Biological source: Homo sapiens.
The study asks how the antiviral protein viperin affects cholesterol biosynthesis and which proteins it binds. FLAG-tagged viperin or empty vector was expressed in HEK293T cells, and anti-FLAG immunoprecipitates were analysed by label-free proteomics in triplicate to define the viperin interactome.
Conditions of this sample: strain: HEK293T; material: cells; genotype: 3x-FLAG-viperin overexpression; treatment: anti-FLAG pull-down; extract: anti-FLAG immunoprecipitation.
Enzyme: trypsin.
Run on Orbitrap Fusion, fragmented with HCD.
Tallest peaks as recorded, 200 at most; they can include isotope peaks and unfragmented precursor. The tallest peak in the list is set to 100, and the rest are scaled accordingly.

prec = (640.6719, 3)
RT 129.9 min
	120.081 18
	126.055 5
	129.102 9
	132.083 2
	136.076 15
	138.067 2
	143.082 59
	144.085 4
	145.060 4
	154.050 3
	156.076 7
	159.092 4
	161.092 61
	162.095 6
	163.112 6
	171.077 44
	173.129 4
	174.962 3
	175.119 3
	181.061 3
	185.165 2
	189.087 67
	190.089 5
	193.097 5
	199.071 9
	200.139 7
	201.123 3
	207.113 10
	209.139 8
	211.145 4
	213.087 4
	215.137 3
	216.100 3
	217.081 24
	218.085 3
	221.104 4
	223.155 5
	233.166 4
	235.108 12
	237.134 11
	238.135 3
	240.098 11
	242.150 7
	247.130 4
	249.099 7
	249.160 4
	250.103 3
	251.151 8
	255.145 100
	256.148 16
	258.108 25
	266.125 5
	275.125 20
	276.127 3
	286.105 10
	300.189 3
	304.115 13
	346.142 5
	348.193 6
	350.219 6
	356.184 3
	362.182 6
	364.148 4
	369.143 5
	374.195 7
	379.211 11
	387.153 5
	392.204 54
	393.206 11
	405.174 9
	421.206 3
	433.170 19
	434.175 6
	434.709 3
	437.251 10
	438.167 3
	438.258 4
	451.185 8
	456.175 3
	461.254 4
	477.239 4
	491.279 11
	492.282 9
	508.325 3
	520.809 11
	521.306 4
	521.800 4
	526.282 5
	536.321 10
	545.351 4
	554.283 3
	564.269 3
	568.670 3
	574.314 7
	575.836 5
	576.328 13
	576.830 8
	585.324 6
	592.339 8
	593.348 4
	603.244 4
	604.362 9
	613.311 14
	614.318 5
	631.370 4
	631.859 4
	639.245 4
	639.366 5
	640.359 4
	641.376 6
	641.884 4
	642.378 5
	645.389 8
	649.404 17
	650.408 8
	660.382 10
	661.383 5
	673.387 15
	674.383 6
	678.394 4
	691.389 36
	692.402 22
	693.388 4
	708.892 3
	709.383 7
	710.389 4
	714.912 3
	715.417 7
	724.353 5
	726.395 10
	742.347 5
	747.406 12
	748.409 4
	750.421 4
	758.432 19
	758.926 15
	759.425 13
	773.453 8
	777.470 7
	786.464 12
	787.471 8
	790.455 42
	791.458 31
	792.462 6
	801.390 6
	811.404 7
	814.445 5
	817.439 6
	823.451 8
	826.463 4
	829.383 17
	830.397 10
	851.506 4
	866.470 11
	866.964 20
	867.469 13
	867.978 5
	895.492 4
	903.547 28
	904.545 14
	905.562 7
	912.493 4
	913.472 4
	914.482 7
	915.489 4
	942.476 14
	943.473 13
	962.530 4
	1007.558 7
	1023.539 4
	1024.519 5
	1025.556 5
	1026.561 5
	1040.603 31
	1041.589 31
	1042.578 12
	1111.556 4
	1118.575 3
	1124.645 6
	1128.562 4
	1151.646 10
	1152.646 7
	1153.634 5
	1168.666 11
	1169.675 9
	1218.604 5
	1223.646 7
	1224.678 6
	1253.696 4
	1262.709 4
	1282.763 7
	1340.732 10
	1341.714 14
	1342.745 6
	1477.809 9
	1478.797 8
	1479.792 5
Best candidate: STSESFIQHIVSLVHHV
Confidence in the match: 99%
Other candidates: n/a
Mods: none; Chemical formula: C86H134N24O26; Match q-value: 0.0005; Protein: Bcl-2-associated transcription factor 1 (BCLAF1, Q9NYF8); Protein's organism: Homo sapiens; Specificity: one end was not made by the enzyme
Fragment matches:
ion	m/z
imm F	120.08
a2	161.09
a2 13C	162.10
b2-H2O	171.08
SL-CO internal	173.13
b2	189.09
b2 13C	190.09
SE-H2O internal	199.07
SL internal	201.12
SF-CO internal	207.11
SE internal	217.08
SE internal 13C	218.09
HI-CO internal	223.16
SF internal	235.11
y2-H2O	237.13
y2-H2O 13C	238.14
IQ internal	242.15
HH-CO internal	247.13
HI internal	251.15
y2	255.15
y2 13C	256.15
b3-H2O	258.11
QH internal	266.13
HH internal	275.13
HH internal 13C	276.13
SES-H2O internal	286.11
SES internal	304.12
SFI internal	348.19
HIV internal	350.22
y3-H2O	374.20
IQH internal	379.21
b4-H2O	387.15
y3	392.20
y3 13C	393.21
HIVS internal	437.25
HIVS internal 13C	438.26
SESF internal	451.19
ESFI internal	477.24
y4	491.28
y9^2+	520.81
y9^2+ 13C	521.31
FIQH internal	526.28
y10-H2O^2+	575.84
y10-NH3^2+	576.33
y10-NH3^2+ 13C	576.83
y5	604.36
y6-H2O	673.39
y6	691.39
y12^2+	714.91
y13^2+	758.43
y7	790.46
y7 13C	791.46
y7 13C2	792.46
y14-NH3^2+	814.45
y15^2+	866.47
y15^2+ 13C	866.96
y15^2+ 13C2	867.47
y15^2+ 13C3	867.98
y8	903.55
y8 13C	904.55
y9	1040.60
y10-NH3	1151.65
y10-NH3 13C	1152.65
y10	1168.67
y10 13C	1169.68